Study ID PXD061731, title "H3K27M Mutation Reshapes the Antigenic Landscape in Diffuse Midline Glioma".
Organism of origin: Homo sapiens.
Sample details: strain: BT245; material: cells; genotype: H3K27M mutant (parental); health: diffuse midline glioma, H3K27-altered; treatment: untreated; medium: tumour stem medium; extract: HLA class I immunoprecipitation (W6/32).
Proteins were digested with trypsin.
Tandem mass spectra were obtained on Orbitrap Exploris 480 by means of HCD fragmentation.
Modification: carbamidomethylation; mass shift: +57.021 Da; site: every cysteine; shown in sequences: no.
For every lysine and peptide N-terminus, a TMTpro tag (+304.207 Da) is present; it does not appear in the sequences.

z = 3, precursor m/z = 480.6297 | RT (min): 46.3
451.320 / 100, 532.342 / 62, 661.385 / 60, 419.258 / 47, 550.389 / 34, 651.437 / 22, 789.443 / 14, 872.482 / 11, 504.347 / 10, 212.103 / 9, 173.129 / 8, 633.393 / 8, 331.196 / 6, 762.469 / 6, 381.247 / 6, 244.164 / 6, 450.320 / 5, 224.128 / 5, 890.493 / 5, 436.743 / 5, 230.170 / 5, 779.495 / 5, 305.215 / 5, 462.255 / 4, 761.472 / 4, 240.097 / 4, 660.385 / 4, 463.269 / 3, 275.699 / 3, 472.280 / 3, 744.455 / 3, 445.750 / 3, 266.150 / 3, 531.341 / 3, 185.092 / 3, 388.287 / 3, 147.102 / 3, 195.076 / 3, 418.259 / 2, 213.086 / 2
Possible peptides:
1. NLEQTVK	0.99
Modified residues: only the fixed ones
Formula: C51[13C]14H112N12[15N]4O19
Precursor mass error: +2.2 ppm
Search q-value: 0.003
Observed mass: 1438.867 Da
Order not shown by the fragments: none
Fragment annotation: y1 = 451.320, y2 = 550.389, y2++ = 275.699, y3 = 651.437, y4 = 779.495, b1 = 419.258, b2 = 532.342, b3 = 661.385, b4 = 789.443, b5 = 890.493, y4-NH3 = 762.469, y4-H2O++ = 381.247, b5-H2O = 872.482, a2 = 504.347, a3 = 633.393, cleaved tag = 305.215